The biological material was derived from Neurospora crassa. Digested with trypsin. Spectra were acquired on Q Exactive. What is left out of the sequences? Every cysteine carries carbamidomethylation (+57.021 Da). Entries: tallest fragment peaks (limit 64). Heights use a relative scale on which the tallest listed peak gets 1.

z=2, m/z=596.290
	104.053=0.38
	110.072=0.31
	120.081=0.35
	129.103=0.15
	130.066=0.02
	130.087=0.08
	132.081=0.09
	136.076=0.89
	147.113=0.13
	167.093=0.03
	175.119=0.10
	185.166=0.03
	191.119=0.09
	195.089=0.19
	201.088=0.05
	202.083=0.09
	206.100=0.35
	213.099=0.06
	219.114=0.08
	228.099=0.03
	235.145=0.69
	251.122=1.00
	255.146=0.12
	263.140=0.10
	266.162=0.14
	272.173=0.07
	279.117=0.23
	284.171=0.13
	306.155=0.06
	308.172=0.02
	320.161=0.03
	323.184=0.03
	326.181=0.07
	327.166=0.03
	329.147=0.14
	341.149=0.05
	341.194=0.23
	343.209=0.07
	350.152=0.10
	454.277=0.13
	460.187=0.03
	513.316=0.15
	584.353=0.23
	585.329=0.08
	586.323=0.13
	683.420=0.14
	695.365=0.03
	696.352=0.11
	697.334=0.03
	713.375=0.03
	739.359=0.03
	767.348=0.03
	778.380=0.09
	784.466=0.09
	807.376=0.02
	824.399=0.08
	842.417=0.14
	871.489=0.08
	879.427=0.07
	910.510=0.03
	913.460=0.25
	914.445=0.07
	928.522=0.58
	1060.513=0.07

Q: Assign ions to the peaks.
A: y1 at 147.113, y2 at 284.171, y3 at 341.194, y4 at 454.277, y5 at 585.329, y6 at 713.375, y7 at 842.417, y8 at 913.460, y9 at 1060.513, b2 at 279.117, b3 at 350.152, y1-H2O at 129.103, y1-NH3 at 130.087, y2-H2O at 266.162, y3-H2O at 323.184, y6-NH3 at 696.352, y7-H2O at 824.399, a2 at 251.122, int GH-CO at 167.093, int FA-CO at 191.119, int GH at 195.089, int AE at 201.088, int FA at 219.114, int IGH at 308.172, int AEQ at 329.147, int AEQM at 460.187, immonium M at 104.053, immonium H at 110.072, immonium F at 120.081

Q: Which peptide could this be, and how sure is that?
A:
1. MFAEQMIGHK [90%]

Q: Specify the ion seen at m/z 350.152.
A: What appears at m/z 350.152 is b3, namely the first 3 residues (MFA), charge 1+.

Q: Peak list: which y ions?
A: y1, y2, y3, y4, y5, y6, y7, y8 and y9.